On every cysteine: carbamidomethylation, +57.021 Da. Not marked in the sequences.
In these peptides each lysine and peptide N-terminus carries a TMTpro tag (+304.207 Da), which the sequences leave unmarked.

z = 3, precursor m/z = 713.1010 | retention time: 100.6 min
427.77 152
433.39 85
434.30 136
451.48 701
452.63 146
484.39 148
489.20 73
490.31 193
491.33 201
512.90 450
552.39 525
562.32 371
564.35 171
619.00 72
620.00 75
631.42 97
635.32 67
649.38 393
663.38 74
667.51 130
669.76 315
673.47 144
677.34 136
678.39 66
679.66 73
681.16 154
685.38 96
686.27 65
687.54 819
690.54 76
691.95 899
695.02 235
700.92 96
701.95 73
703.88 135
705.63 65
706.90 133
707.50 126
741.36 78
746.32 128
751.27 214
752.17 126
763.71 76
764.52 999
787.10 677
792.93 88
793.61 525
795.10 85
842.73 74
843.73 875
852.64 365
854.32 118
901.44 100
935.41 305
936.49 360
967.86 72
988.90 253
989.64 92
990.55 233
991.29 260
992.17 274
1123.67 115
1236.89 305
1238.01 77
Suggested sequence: EPPLLLGVLHPN[+0.9840]TK, secure
Chemical formula: C87[13C]14H167N19[15N]4O26
Calculated mass: 2136.2804 Da
Bond coverage: 10 of 13
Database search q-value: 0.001
Protein: Adipocyte plasma membrane-associated protein (APMAP, Q9HDC9)
Protein positions: 74-87
Organism: Homo sapiens
Residues the ladder does not order: P2-L4
Peak assignments: 433.39 -> y1-H2O | 434.30 -> b1 | 451.48 -> y1 | 452.63 -> y1 isotope | 512.90 -> b7^2 | 552.39 -> y2 | 562.32 -> b8^2 | 619.00 -> b9^2 | 667.51 -> y3 | 687.54 -> b10^2 | 707.50 -> precursor-H2O^3 | 741.36 -> b4 | 764.52 -> y4 | 793.61 -> b12^2 | 852.64 -> y13^2 | 901.44 -> y5 | 967.86 -> b6 | 1123.67 -> b8 | 1236.89 -> b9 | 1238.01 -> b9 isotope

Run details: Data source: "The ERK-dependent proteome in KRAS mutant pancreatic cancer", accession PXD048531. Sample species: Homo sapiens. Sample conditions: material: cultured cells; health: pancreatic ductal adenocarcinoma (KRAS mutant); extract: total peptides (global proteome); multiplexed conditions: SCH772984 1 uM vs vehicle (DMSO), 1 h and 24 h; fraction: 15. Digestion of the proteins employed trypsin. The instrument was Orbitrap Fusion Lumos, and the fragmentation method was CID. Fragments were measured at unit resolution, so match them within 0.5 m/z.